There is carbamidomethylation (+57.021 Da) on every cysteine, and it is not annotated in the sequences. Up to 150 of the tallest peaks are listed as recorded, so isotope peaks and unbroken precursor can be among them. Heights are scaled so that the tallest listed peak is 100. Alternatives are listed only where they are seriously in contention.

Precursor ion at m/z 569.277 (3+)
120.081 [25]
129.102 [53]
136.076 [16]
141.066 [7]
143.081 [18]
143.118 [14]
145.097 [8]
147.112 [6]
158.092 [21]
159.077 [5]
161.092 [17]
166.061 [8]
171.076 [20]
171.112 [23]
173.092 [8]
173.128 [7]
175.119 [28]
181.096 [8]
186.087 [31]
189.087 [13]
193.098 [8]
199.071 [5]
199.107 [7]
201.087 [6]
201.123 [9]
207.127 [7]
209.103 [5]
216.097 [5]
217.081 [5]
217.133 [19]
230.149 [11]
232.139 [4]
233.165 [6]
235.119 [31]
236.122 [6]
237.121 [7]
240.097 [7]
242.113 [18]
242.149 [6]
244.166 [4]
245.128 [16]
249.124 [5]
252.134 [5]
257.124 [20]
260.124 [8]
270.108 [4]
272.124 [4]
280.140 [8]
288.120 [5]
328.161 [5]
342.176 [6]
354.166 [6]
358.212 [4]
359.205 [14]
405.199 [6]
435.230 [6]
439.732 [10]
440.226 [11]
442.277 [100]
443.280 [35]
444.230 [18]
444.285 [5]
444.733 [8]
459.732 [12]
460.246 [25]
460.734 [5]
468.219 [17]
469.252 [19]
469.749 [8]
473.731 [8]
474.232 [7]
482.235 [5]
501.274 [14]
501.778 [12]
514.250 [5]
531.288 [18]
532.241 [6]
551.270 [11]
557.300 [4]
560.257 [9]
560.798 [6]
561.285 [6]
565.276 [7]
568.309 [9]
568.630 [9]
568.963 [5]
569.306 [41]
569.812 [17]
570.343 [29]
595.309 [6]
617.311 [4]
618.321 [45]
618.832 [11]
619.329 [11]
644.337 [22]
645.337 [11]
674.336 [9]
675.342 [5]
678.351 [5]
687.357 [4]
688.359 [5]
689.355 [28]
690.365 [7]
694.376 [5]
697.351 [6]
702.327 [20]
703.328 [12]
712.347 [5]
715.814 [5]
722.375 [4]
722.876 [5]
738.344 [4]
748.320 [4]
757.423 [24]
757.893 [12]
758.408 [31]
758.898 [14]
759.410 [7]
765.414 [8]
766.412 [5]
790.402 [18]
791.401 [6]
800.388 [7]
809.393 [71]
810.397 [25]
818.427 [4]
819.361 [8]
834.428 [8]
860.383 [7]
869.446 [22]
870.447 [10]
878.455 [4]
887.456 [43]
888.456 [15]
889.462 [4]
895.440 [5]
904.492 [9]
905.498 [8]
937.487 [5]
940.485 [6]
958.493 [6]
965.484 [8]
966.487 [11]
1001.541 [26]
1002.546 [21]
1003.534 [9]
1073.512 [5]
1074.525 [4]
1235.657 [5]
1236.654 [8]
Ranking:
  NAAAGFSEAPTASATPSR (0.99)
Elemental formula: C71H112N22O27 | Monoisotopic mass: 1704.8067 Da | Explained intensity: 26% | Backbone bonds with an ion: 12 of 17 | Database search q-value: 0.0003 | Neutral mass: 1704.809 Da | Order not shown by the fragments: N1-A2, G5-E8, P16-S17
Marked peaks:
m/z 120.08: F immonium
m/z 158.09: a2
m/z 175.12: y1
m/z 186.09: b2
m/z 240.10: b3-NH3
m/z 242.11: TAS-H2O internal
m/z 257.12: b3
m/z 260.12: TAS internal
m/z 270.11: SEA-H2O internal
m/z 288.12: SEA internal
m/z 328.16: b4
m/z 342.18: y3-NH3
m/z 359.21: y3
m/z 435.23: y9-H2O++
m/z 444.23: y9++
m/z 444.73: y9++ 13C
m/z 460.25: y4
m/z 531.29: y5
m/z 618.32: y6
m/z 619.33: y6 13C
m/z 689.36: y7
m/z 748.32: b8
m/z 790.40: y8
m/z 791.40: y8 13C
m/z 819.36: b9
m/z 869.45: y9-H2O
m/z 870.45: y9-H2O 13C
m/z 887.46: y9
m/z 888.46: y9 13C
m/z 889.46: y9 13C2
m/z 940.49: y10-H2O
m/z 958.49: y10
Probably co-isolated: VAAEAVLSM(+15.99)TK (2+, m/z 568.31): y1 147.11, b2 171.11, b3 242.15, y5 595.31, y6 694.38, y7 765.41

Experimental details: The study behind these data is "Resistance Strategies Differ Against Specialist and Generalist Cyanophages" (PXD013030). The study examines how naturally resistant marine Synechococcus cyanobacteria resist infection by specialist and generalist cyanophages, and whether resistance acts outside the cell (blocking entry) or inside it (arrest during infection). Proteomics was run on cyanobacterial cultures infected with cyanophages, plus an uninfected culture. Conditions of this sample: organism: Synechococcus; treatment: cyanophage infection. Protein cleavage by trypsin. Fragmentation was carried out by HCD, with Q Exactive as the instrument.